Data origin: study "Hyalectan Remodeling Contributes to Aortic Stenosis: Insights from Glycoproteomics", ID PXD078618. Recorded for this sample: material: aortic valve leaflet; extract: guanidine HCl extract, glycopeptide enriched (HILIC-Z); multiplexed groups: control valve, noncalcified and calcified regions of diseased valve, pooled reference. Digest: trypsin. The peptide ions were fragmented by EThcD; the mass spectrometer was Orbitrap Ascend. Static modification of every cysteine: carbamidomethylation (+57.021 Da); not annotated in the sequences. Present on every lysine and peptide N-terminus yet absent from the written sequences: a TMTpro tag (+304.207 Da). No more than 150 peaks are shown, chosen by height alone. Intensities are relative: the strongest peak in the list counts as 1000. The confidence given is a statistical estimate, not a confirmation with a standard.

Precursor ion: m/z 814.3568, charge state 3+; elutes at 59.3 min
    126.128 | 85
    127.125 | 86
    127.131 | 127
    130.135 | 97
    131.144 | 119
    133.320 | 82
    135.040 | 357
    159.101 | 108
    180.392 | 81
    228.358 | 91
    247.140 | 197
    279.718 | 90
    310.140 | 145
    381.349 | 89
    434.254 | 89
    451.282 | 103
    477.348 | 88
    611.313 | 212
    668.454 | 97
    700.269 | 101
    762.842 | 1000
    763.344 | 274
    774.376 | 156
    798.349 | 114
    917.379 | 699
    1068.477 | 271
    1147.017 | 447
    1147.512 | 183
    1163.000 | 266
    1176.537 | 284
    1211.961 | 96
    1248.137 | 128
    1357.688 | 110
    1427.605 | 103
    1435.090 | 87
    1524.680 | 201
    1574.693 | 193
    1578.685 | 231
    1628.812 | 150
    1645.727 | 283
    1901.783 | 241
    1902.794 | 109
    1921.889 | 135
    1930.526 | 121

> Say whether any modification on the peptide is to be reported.
The answer is no.

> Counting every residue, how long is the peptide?
It has 17 residues.

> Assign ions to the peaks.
[(126.128, "reporter ion"), (127.125, "reporter ion"), (127.131, "reporter ion"), (130.135, "reporter ion"), (131.144, "reporter ion"), (159.101, "z1"), (247.140, "z2+H"), (310.140, "int PPD"), (434.254, "b1"), (451.282, "c1"), (611.313, "c2"), (700.269, "y5"), (762.842, "y13++"), (763.344, "y13++ M+1"), (774.376, "c3"), (798.349, "z6+H"), (917.379, "b4"), (1068.477, "y9"), (1524.680, "y13"), (1574.693, "c10"), (1645.727, "c11"), (1921.889, "c13")]

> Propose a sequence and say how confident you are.
ECYCPPDFPSALYCDSR
Certainty: 0.99

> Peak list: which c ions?
c1, c2, c3, c10, c11 and c13.

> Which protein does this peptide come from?
Prolargin (PRELP, P51888), residues 76 to 92.

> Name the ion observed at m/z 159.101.
Ion: z1. m/z: 159.101. Corresponds to the last residue (R), charge 1+.